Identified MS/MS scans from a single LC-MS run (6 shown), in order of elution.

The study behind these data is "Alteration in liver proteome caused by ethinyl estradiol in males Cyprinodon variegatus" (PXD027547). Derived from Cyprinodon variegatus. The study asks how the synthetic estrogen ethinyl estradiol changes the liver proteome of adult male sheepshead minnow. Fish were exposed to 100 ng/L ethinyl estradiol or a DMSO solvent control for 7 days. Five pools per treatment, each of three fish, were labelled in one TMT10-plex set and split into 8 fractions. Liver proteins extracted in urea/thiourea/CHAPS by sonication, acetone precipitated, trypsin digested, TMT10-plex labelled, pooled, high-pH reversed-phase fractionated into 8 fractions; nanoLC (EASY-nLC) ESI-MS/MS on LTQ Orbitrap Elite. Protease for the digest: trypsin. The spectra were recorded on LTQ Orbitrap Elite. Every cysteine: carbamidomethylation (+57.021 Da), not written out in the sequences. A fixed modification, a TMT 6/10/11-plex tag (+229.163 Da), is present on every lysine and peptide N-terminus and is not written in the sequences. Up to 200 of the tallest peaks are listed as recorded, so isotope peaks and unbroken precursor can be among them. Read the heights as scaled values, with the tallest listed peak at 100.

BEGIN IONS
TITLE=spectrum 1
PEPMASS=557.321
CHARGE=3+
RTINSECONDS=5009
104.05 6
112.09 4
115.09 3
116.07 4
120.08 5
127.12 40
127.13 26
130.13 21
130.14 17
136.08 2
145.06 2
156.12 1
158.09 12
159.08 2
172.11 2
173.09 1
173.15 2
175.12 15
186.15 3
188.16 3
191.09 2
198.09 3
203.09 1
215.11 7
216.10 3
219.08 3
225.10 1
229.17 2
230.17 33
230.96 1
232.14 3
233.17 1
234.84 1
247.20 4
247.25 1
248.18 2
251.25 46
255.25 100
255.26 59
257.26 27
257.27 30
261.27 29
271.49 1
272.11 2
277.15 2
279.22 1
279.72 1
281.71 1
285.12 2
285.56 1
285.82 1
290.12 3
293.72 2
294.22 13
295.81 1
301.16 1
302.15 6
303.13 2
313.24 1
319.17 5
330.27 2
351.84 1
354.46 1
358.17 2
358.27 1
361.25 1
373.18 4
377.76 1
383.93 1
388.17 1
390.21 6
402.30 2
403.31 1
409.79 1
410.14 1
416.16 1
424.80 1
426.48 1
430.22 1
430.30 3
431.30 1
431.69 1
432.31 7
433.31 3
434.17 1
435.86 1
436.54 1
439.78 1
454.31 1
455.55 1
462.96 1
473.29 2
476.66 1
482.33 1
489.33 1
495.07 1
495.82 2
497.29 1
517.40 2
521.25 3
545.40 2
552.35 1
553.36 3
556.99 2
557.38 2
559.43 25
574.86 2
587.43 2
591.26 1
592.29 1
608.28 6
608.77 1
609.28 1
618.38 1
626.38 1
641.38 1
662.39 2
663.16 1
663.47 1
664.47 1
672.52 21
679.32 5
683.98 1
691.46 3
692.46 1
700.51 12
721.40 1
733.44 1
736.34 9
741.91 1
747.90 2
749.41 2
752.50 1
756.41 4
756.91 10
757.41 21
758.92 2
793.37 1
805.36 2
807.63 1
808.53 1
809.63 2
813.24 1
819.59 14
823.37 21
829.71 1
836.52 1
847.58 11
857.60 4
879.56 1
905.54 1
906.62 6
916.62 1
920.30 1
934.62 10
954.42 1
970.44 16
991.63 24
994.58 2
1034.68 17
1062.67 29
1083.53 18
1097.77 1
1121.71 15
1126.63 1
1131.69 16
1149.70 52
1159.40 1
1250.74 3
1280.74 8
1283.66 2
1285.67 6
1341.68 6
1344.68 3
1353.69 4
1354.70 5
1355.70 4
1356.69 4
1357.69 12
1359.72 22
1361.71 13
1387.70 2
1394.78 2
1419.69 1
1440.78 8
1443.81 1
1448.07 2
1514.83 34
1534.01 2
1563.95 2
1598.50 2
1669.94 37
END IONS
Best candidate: KLFSGASMASGR
Probability correct: 0.99
Matched intensity: 50%
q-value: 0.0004
Organism: Cyprinodon variegatus
What each peak is: 104.05 -> imm M | 112.09 -> imm R-NH3 | 120.08 -> imm F | 127.12 -> reporter | 127.13 -> reporter | 130.13 -> reporter | 130.14 -> reporter | 158.09 -> y1-NH3 | 175.12 -> y1 | 198.09 -> internal SGA-H2O | 215.11 -> y2-NH3 | 216.10 -> internal SGA | 230.17 -> intact tag | 232.14 -> y2 | 272.11 -> internal ASM-H2O | 290.12 -> internal ASM | 294.22 -> b1^2 | 301.16 -> y3-H2O | 302.15 -> y3-NH3 | 303.13 -> internal SGAS | 319.17 -> y3 | 373.18 -> y4-NH3 | 390.21 -> y4 | 521.25 -> y5 | 559.43 -> a1 | 587.43 -> b1 | 591.26 -> y6-NH3 | 608.28 -> y6 | 609.28 -> y6+i | 672.52 -> a2 | 679.32 -> y7 | 700.51 -> b2 | 736.34 -> y8 | 805.36 -> y9-H2O | 819.59 -> a3 | 823.37 -> y9 | 847.58 -> b3 | 906.62 -> a4 | 934.62 -> b4 | 970.44 -> y10 | 991.63 -> b5 | 1034.68 -> a6 | 1062.67 -> b6 | 1083.53 -> y11 | 1121.71 -> a7 | 1131.69 -> b7-H2O | 1149.70 -> b7 | 1280.74 -> b8 | 1669.94 -> precursor

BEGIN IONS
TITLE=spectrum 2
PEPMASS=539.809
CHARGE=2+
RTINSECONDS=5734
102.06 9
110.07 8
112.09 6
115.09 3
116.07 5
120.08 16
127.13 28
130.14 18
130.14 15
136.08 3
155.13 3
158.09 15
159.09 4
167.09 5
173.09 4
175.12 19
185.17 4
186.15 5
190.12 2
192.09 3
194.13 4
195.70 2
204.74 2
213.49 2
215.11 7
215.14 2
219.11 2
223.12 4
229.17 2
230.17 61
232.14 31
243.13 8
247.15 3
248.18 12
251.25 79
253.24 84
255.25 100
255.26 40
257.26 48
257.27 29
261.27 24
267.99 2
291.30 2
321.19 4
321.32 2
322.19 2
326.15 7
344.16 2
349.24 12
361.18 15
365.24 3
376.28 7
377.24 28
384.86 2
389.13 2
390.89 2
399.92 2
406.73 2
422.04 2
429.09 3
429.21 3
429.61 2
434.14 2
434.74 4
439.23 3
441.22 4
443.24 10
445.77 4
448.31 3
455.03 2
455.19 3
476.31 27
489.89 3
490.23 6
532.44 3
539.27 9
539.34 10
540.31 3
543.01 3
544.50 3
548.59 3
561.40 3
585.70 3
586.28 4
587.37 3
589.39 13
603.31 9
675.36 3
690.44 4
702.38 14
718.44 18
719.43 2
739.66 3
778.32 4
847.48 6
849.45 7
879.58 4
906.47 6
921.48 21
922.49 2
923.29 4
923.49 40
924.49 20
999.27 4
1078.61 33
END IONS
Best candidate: FVLEEGR
Probability correct: 0.99
Matched intensity: 37%
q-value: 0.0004
What each peak is: 102.06 -> imm E | 112.09 -> imm R-NH3 | 120.08 -> imm F | 127.13 -> reporter | 130.14 -> reporter | 130.14 -> reporter | 158.09 -> y1-NH3 | 175.12 -> y1 | 215.11 -> y2-NH3 | 230.17 -> intact tag | 232.14 -> y2 | 344.16 -> y3-NH3 | 349.24 -> a1 | 361.18 -> y3 | 377.24 -> b1 | 448.31 -> a2 | 476.31 -> b2 | 490.23 -> y4 | 561.40 -> a3 | 586.28 -> y5-NH3 | 589.39 -> b3 | 603.31 -> y5 | 690.44 -> a4 | 702.38 -> y6 | 718.44 -> b4 | 719.43 -> b4+i | 847.48 -> b5 | 1078.61 -> precursor

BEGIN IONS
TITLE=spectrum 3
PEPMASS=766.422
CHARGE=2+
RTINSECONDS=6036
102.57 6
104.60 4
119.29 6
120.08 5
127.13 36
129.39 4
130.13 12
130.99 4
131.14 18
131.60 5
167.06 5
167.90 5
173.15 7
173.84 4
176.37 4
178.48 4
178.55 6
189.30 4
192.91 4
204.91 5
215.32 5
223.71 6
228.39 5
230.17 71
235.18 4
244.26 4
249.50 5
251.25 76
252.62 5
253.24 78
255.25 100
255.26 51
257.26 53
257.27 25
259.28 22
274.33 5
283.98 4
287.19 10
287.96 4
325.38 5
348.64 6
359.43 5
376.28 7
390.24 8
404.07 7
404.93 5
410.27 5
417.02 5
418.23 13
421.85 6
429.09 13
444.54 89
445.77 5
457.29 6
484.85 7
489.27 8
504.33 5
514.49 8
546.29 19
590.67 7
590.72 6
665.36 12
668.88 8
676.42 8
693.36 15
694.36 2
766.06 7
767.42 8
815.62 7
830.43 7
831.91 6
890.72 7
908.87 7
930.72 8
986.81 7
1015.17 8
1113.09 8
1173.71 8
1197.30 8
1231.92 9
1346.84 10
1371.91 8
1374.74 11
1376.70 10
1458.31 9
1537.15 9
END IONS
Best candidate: GMAGFYTAQK
Probability correct: 0.90
Matched intensity: 22%
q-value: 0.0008
Organism: Cyprinodon variegatus
What each peak is: 120.08 -> imm F | 127.13 -> reporter | 130.13 -> reporter | 131.14 -> reporter | 230.17 -> intact tag | 287.19 -> b1 | 376.28 -> y1 | 390.24 -> a2 | 418.23 -> b2 | 489.27 -> b3 | 504.33 -> y2 | 546.29 -> b4 | 665.36 -> a5 | 676.42 -> y4 | 693.36 -> b5 | 694.36 -> b5+i

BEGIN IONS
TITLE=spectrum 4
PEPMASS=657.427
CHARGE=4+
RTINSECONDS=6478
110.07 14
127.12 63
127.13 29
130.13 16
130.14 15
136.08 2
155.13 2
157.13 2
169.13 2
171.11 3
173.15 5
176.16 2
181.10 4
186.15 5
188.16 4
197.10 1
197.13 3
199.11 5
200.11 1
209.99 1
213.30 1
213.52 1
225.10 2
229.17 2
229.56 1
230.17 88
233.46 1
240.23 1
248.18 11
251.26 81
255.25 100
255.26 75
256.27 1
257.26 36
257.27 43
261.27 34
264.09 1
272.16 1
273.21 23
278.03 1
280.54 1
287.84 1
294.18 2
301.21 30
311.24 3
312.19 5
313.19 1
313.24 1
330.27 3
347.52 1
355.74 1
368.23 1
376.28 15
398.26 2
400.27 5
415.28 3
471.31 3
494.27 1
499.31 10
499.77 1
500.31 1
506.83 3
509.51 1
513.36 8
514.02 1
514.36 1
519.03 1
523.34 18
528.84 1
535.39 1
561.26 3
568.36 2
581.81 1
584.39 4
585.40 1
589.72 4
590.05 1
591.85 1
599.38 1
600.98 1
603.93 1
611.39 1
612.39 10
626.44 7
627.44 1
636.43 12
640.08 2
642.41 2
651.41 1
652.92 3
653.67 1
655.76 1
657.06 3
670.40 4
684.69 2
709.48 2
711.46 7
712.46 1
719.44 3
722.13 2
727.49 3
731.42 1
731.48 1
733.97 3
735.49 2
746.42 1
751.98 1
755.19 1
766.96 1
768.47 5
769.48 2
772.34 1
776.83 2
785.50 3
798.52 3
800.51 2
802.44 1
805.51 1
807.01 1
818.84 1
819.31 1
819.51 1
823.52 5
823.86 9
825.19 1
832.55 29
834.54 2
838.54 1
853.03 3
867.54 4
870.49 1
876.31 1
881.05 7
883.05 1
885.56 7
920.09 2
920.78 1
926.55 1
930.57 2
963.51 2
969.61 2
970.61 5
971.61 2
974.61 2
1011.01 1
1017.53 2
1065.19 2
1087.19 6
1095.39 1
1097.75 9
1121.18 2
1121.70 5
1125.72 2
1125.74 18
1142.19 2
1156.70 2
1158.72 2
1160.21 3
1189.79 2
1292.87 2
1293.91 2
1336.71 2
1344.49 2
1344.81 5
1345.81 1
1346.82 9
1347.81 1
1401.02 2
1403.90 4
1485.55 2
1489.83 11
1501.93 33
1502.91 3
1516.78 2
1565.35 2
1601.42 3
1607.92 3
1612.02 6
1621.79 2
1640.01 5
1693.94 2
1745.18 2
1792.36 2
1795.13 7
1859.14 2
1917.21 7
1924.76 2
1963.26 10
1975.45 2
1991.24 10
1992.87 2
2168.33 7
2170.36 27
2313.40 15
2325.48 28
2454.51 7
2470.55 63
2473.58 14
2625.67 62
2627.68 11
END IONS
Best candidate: APTIVGKPTNKPVLFK
Probability correct: 0.99
Matched intensity: 30%
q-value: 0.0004
Organism: Cyprinodon variegatus
What each peak is: 127.12 -> reporter | 127.13 -> reporter | 130.13 -> reporter | 130.14 -> reporter | 230.17 -> intact tag | 273.21 -> a1 | 301.21 -> b1 | 376.28 -> y1 | 398.26 -> b2 | 471.31 -> a3 | 499.31 -> b3 | 500.31 -> b3+i | 523.34 -> y2 | 584.39 -> a4 | 585.40 -> a4+i | 612.39 -> b4 | 636.43 -> y3 | 652.92 -> precursor-H2O^4 | 711.46 -> b5 | 712.46 -> b5+i | 719.44 -> b10^2 | 735.49 -> y4 | 768.47 -> b6 | 769.48 -> b6+i | 832.55 -> y5 | 1097.75 -> a7 | 1125.74 -> b7 | 1795.13 -> b11 | 1963.26 -> a13 | 1991.24 -> b13

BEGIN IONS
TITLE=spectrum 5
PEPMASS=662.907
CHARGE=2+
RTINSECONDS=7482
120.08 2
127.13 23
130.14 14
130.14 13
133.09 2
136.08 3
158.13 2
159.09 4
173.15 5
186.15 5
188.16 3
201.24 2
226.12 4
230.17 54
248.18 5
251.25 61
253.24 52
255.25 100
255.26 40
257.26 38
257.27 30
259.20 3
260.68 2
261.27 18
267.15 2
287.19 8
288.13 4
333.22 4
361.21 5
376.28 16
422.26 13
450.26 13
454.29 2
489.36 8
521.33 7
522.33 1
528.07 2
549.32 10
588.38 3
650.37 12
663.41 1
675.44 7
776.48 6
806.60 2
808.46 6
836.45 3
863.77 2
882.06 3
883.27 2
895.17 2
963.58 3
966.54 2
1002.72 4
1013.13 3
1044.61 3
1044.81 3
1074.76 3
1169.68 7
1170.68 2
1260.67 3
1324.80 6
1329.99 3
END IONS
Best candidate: GYVTWLK
Probability correct: 0.99
Matched intensity: 35%
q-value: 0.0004
What each peak is: 127.13 -> reporter | 130.14 -> reporter | 130.14 -> reporter | 136.08 -> imm Y | 159.09 -> imm W | 230.17 -> intact tag | 259.20 -> a1 | 287.19 -> b1 | 376.28 -> y1 | 422.26 -> a2 | 450.26 -> b2 | 489.36 -> y2 | 521.33 -> a3 | 522.33 -> a3+i | 549.32 -> b3 | 650.37 -> b4 | 675.44 -> y3 | 776.48 -> y4 | 808.46 -> a5 | 836.45 -> b5 | 1324.80 -> precursor

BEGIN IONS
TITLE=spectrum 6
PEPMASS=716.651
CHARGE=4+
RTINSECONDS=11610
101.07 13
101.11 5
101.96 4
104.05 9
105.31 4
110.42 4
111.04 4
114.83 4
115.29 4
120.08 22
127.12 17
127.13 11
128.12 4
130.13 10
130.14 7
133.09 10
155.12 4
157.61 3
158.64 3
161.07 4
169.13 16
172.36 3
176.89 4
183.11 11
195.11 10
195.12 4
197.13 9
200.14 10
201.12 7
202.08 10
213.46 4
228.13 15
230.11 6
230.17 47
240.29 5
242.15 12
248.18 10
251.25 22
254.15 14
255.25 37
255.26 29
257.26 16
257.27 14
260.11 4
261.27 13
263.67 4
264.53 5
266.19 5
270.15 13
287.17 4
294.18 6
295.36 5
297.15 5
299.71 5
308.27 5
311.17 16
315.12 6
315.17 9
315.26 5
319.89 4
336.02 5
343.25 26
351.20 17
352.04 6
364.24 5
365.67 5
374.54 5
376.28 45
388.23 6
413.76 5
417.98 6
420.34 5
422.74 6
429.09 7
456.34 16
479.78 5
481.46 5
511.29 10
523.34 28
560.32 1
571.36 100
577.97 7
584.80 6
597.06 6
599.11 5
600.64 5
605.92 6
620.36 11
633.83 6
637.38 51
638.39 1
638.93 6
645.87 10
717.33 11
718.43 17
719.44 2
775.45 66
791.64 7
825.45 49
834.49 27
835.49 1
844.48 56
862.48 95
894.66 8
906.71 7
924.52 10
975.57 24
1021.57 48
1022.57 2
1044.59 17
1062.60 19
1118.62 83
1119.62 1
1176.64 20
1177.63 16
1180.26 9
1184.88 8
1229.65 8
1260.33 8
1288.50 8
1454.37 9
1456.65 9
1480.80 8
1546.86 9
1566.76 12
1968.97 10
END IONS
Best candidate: LLDFGSLSNLQVTQPPVGMNFK
Probability correct: 0.99
Matched intensity: 67%
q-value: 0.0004
Organism: Cyprinodon variegatus
What each peak is: 101.07 -> imm Q | 104.05 -> imm M | 120.08 -> imm F | 127.12 -> reporter | 127.13 -> reporter | 130.13 -> reporter | 130.14 -> reporter | 169.13 -> internal PV-CO | 183.11 -> internal SL-H2O | 195.11 -> internal PP | 197.13 -> internal PV | 200.14 -> internal NL-CO | 201.12 -> internal SL | 202.08 -> internal SN | 228.13 -> internal NL | 230.11 -> internal TQ | 230.17 -> intact tag | 242.15 -> internal LQ | 254.15 -> internal PVG | 294.18 -> internal PPV | 297.15 -> internal LSN-H2O | 315.17 -> internal LSN | 315.26 -> a1 | 343.25 -> b1 | 351.20 -> internal PPVG | 376.28 -> y1 | 456.34 -> b2 | 511.29 -> y7^2 | 523.34 -> y2 | 571.36 -> b3 | 620.36 -> y3-NH3 | 637.38 -> y3 | 638.39 -> y3+i | 718.43 -> b4 | 719.44 -> b4+i | 775.45 -> b5 | 825.45 -> y5 | 834.49 -> a6 | 835.49 -> a6+i | 844.48 -> y13^2 | 862.48 -> b6 | 924.52 -> y6 | 975.57 -> b7 | 1021.57 -> y7 | 1022.57 -> y7+i | 1044.59 -> b8-H2O | 1062.60 -> b8 | 1118.62 -> y8 | 1119.62 -> y8+i | 1176.64 -> b9 | 1229.65 -> y9-NH3